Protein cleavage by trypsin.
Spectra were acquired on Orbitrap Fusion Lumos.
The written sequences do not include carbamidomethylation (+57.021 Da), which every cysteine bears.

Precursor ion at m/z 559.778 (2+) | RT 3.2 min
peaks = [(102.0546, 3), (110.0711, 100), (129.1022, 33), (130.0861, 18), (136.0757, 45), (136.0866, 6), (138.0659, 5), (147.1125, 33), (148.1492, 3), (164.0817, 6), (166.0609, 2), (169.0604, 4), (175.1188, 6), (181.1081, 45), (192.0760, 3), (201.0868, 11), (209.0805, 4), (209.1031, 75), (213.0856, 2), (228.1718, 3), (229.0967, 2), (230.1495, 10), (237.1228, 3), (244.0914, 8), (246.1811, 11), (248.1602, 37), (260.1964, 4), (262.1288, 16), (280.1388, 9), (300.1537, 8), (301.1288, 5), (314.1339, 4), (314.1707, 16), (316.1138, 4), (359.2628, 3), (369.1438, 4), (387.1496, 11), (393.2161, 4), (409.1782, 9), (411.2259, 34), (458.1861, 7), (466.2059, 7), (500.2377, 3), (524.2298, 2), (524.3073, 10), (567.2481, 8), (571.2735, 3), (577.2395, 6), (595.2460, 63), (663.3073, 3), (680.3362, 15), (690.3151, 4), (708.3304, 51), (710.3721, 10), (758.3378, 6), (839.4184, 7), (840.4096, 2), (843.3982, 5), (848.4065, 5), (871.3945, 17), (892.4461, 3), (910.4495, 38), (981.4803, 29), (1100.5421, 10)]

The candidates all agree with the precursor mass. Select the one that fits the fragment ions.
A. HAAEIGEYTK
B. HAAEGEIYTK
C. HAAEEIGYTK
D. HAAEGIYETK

Answer: B
The number of matched b and y ions is 12 for A, 15 for B, 12 for C and 11 for D.

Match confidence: 99%
Labelled peaks:
110.0711	imm(H)
209.1031	b2
595.2460	b6
708.3304	b7
136.0757	imm(Y)
181.1081	a2
910.4495	y8
248.1602	y2
411.2259	y3
147.1125	y1
129.1022	y1-H2O
981.4803	y9
130.0861	y1-NH3
871.3945	b8
262.1288	b3-H2O
680.3362	a7
201.0868	int. AE
387.1496	int. AEGE
710.3721	y6
230.1495	y2-H2O
524.3073	y4
280.1388	b3
409.1782	b4
567.2481	a6
300.1537	int. GEI
466.2059	b5
839.4184	y7
577.2395	b6-H2O
843.3982	a8
316.1138	int. EGE
393.2161	y3-H2O
690.3151	b7-H2O
102.0546	imm(E)
892.4461	y8-H2O